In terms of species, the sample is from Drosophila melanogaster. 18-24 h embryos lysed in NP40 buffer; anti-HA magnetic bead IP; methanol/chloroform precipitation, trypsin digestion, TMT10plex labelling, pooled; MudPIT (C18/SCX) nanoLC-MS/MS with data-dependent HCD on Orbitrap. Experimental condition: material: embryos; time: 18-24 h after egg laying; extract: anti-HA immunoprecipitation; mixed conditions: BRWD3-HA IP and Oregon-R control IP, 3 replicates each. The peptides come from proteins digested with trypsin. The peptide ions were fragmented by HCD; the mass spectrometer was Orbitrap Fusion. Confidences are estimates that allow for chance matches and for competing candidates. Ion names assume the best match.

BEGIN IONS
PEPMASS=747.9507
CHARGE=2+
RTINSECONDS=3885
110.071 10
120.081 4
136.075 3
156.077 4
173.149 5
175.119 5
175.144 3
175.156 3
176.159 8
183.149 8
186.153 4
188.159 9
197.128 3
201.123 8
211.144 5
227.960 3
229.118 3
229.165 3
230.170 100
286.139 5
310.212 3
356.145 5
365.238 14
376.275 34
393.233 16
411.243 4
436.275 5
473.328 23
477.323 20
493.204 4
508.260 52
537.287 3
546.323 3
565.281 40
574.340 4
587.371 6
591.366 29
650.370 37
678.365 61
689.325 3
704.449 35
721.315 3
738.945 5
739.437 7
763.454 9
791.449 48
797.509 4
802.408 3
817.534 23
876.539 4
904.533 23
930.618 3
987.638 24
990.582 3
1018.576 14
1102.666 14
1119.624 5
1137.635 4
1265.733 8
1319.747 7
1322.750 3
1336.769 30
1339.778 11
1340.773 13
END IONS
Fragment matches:
y(1) +K(tmt)	376.275
y(2) +T	477.323
y(3) +N	591.366
y(4) +L	704.449
y(5) +I	817.534
y(6) +I	930.618
y(7) +G	987.638
y(8) +D	1102.666
b(1) +(tmt)-Y	393.233
b(2) +D	508.260
b(3) +G	565.281
b(4) +I	678.365
b(5) +I	791.449
b(6) +L	904.533
b(7) +N	1018.576
b(8) +T	1119.624
y(3)-NH3	574.340
a(1)	365.238
a(3)	537.287
a(4)	650.370
a(5)	763.454
a(6)	876.539
a(7)	990.582
parent-H2O^2	738.945
parent-NH3^2	739.437
int(DGI)	286.139
immonium Y	136.075
cleaved tag	230.170
Peptide: (tmt)-YDGIILNTK(tmt), secure, 99%
Modified residues: a TMT 6/10/11-plex tag on the N-terminus and a TMT 6/10/11-plex tag on K9
Formula: C63[13C]8H117N13[15N]2O19
Theoretical neutral mass: 1493.8859 Da
Intensity explained: 73%
Backbone bonds with an ion: 8 of 8
Source protein: Large ribosomal subunit protein uL5 (RpL11, P46222)
Protein's organism: Drosophila melanogaster
Precursor neutral mass: 1493.887 Da
Order taken from the database: none